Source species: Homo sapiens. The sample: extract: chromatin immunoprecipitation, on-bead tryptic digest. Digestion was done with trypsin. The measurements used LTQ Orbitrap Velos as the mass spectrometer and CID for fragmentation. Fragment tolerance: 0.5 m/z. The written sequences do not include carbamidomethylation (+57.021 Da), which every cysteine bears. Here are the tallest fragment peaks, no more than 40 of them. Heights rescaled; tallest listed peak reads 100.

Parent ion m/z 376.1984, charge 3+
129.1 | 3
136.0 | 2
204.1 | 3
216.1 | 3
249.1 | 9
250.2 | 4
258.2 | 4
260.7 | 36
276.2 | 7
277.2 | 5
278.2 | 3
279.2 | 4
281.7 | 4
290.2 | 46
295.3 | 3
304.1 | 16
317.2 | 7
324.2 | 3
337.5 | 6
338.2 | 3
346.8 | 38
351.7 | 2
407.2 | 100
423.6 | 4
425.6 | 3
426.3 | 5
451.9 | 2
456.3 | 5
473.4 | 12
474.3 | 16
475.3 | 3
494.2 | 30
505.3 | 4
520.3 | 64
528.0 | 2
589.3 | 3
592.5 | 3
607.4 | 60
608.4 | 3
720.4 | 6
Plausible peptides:
1. SKYDILMEK (prob. 99%)
Modifications: none
Precursor mass error: -0.6 ppm
Bonds covered: 5 of 8
Protein: General transcription factor 3C polypeptide 1 (GTF3C1, Q12789)
Taxon: Homo sapiens
Measured neutral mass: 1125.573 Da
Identified fragments:
129.1 | 3 = unknown
136.0 | 2 = unknown
204.1 | 3 = y3^2+
216.1 | 3 = b2
249.1 | 9 = unknown
250.2 | 4 = unknown
258.2 | 4 = y2-H2O
260.7 | 36 = y4^2+
276.2 | 7 = y2
277.2 | 5 = unknown
278.2 | 3 = unknown
279.2 | 4 = unknown
281.7 | 4 = unknown
290.2 | 46 = unknown
295.3 | 3 = unknown
304.1 | 16 = b5^2+
317.2 | 7 = y5^2+
324.2 | 3 = unknown
337.5 | 6 = unknown
338.2 | 3 = unknown
346.8 | 38 = unknown
351.7 | 2 = unknown
407.2 | 100 = y3
423.6 | 4 = unknown
425.6 | 3 = unknown
426.3 | 5 = b7^2+
451.9 | 2 = unknown
456.3 | 5 = y7^2+
473.4 | 12 = unknown
474.3 | 16 = unknown
475.3 | 3 = unknown
494.2 | 30 = b4
505.3 | 4 = unknown
520.3 | 64 = y4 or y8^2+
528.0 | 2 = unknown
589.3 | 3 = b5-H2O
592.5 | 3 = unknown
607.4 | 60 = b5
608.4 | 3 = b5 13C
720.4 | 6 = b6